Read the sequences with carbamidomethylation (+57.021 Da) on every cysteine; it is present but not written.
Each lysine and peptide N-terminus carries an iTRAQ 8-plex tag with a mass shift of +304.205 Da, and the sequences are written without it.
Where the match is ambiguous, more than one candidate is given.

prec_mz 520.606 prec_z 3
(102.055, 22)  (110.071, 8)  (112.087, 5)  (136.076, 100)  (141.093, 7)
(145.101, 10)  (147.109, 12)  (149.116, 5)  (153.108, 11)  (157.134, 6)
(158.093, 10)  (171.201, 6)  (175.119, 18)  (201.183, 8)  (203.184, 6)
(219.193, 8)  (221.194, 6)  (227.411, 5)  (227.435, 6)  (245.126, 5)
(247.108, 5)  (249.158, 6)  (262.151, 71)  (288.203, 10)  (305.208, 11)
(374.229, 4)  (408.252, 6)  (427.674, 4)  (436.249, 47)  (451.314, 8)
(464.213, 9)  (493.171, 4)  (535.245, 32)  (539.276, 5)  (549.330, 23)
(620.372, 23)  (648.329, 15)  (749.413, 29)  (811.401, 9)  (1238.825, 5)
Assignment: MLAEYLASDSR [99%]
Intensity explained: 72%; Cleavages seen: 9 of 10; Measured neutral mass: 1558.796 Da; Order not fixed by the main ion series: S8-D9
Explained peaks:
ion	m/z
y1	175.119
y2	262.151
y4	464.213
y5	535.245
y6	648.329
y7	811.401
b1	436.249
b2	549.330
b3	620.372
b4	749.413
y1-NH3	158.093
y2-NH3	245.126
a1	408.252
immonium E	102.055
immonium R-NH3	112.087
immonium Y	136.076

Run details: Material from Capra hircus was analysed. Conditions of this sample: strain: Anhui white goat; material: ovary; itraq mix: prepubertal and pubertal ovaries. Digested with trypsin. The spectra were recorded on Q Exactive HF.